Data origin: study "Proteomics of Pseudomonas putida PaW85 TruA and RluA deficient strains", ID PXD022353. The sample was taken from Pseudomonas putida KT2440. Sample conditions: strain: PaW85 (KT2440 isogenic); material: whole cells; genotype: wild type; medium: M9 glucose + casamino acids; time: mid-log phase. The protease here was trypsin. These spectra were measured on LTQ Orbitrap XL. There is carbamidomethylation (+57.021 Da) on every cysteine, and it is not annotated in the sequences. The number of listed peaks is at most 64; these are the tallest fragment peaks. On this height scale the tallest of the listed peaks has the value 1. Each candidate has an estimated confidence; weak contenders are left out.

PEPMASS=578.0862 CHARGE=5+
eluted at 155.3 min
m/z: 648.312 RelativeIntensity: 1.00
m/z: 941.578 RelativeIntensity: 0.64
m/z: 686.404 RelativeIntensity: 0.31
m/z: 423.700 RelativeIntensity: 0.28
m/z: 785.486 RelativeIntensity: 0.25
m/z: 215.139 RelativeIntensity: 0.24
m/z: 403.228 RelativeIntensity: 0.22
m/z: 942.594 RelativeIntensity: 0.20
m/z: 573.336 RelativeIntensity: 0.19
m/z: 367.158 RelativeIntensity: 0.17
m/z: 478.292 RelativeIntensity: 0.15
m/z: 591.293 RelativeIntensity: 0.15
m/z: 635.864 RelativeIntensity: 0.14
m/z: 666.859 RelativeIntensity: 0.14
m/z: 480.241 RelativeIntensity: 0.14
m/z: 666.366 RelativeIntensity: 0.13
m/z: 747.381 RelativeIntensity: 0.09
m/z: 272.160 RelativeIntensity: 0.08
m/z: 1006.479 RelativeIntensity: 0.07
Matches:
1. M(ox)RHYEIIFLVHPDQSEQVGGMVER 0.90
Mods: oxidation on M1 | Molecular formula: C126H196N36O38S2 | Monoisotopic mass: 2885.3953 Da | Error: -0.2 ppm | Cleavages seen: 8 of 23 | Measured neutral mass: 2885.395 Da | Stretches of unproven order: M1-E5, F8-E16, G20-M21, V22-R24
Fragment assignments: 367.16 (b5++) | 403.23 (y3+) | 423.70 (b6++) | 480.24 (b7++) | 591.29 (y5+) | 648.31 (y6+) | 747.38 (y7+) | 1006.48 (b16++)